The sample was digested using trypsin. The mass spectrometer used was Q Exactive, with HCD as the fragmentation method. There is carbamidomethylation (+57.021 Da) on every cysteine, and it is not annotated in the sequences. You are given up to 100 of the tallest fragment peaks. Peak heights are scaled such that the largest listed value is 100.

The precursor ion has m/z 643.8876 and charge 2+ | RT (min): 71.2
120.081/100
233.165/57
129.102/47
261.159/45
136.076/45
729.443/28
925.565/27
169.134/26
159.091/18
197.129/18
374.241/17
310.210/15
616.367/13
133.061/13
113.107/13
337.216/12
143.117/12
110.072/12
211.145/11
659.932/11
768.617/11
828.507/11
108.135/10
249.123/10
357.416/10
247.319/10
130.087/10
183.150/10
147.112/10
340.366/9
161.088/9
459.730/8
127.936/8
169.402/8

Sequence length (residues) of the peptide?
It has 12 residues.

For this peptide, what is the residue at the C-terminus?
Lysine [K].

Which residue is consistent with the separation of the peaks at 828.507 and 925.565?
The distance between the peaks is 97.058, which fits the residue mass of proline (P), 97.053.

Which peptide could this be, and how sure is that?
FLTPVILELGGK
Match confidence: 99%

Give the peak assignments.
120.081  imm F
129.102  y(1)-H2O
130.087  y(1)-NH3
147.112  y(1)
169.134  internal PV-CO
197.129  internal PV
233.165  a(2)
261.159  b(2)
310.210  internal PVI
374.241  y(4)
616.367  y(6)
729.443  y(7)
828.507  y(8)
925.565  y(9)